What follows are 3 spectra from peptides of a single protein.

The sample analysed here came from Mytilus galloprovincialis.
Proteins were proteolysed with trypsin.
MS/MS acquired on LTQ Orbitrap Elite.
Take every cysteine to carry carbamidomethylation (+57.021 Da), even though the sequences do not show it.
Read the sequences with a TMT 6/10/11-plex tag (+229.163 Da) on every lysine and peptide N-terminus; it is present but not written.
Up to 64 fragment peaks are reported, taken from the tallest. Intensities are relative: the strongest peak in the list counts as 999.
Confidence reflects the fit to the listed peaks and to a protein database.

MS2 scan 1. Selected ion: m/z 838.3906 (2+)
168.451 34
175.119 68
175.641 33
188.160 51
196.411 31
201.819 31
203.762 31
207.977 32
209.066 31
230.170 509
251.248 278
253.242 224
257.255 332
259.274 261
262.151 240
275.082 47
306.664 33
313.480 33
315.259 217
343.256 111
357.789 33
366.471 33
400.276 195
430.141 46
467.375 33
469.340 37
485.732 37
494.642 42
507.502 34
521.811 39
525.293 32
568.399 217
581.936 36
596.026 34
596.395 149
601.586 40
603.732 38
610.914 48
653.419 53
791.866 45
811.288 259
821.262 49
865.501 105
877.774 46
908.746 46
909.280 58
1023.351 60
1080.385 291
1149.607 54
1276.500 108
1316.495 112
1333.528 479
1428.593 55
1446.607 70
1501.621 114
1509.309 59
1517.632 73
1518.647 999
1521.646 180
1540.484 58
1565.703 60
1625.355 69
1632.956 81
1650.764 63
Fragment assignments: 175.119: y1 +R; 262.151: y2 +S; 811.288: y6; 1023.351: y8 +PD; 1080.385: y9 +G; 1276.500: y11 +PV; 1333.528: y12 +G; 343.256: b1 +I; 400.276: b2 +G; 596.395: b4 +PV; 653.419: b5 +G; 865.501: b7 +PD; 909.280: y7-NH3; 1316.495: y12-NH3; 315.259: a1; 469.340: a3; 568.399: a4; 430.141: internal GPDC; 230.170: intact tag
Leading candidate: IGPVGPDCNCDSR [firm]

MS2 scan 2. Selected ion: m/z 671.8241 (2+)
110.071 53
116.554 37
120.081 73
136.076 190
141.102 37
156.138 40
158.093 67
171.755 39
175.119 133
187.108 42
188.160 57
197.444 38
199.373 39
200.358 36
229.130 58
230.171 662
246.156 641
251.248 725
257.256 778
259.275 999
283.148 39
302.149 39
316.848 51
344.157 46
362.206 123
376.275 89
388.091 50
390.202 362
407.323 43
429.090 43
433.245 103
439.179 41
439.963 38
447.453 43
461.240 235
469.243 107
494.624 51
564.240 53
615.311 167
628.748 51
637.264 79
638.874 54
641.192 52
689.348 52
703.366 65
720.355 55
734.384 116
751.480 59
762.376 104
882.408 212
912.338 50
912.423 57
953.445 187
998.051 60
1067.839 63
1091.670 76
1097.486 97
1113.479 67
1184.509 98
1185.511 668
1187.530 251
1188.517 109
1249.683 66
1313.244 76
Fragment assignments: 175.119: y1 +R; 246.156: y2 +A; 882.408: y8; 953.445: y9 +A; 390.202: b1 +C; 461.240: b2 +A; 615.311: b4 +PG; 762.376: b5 +F; 1097.486: b8 +YGD; 158.093: y1-NH3; 229.130: y2-NH3; 344.157: y3-NH3; 564.240: y5-NH3; 362.206: a1; 433.245: a2; 734.384: a5; 302.149: internal PGF; 637.264: internal PGFYGD; 120.081: immonium F; 136.076: immonium Y; 230.171: intact tag
Leading candidate: CAPGFYGDAR [firm]

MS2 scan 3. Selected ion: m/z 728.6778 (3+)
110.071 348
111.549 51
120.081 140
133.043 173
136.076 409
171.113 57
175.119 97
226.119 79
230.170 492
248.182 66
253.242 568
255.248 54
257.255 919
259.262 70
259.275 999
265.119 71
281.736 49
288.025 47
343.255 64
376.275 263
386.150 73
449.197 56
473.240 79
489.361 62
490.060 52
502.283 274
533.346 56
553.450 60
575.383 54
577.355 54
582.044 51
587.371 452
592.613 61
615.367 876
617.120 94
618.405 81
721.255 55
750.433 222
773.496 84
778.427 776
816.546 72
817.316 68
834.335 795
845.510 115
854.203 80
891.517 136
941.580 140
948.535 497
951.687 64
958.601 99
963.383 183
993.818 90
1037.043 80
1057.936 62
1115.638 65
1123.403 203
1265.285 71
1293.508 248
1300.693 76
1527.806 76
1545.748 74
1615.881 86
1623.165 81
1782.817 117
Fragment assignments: 175.119: y1 +R; 449.197: y3 +CN; 834.335: y6 +PCQ; 963.383: y7 +E; 1123.403: y8 +C; 1293.508: y10 +GL; 502.283: b4; 615.367: b5 +L; 778.427: b6 +Y; 891.517: b7 +L; 948.535: b8 +G; 817.316: y6-NH3; 587.371: a5; 750.433: a6; 386.150: internal PCQ; 133.043: immonium C(cam); 136.076: immonium Y; 230.170: intact tag
Leading candidate: TGGGLYLGLCEPCQCNR [firm]

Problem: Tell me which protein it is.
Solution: Heparan sulfate proteoglycan 2 (Perlecan) (MGAL_10B082162, A0A8B6H9R0).